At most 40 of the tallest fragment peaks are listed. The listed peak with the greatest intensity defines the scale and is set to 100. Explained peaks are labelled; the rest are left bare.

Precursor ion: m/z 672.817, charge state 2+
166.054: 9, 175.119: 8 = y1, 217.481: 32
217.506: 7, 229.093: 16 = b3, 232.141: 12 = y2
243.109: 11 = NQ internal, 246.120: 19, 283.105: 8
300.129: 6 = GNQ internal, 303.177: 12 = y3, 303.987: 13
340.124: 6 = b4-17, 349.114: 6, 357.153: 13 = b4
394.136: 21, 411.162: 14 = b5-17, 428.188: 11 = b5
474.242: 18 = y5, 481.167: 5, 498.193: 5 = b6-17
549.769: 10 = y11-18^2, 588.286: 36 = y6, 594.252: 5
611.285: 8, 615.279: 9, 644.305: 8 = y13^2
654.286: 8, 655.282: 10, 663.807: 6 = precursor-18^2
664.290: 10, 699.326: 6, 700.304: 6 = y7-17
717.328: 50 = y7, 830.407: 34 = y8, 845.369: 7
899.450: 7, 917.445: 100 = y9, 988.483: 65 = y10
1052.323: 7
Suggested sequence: GGNQASLENGNAGR - 0.99
Modified residues: none
Chemical formula: C51H85N21O22
Calculated monoisotopic mass: 1343.6178 Da
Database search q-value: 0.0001

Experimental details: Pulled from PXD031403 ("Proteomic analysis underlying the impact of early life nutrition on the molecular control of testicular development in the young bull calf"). Sample species: Bos taurus. The sample: material: testes parenchyma. Digested with trypsin. Instrument: Q Exactive (fragmentation by HCD).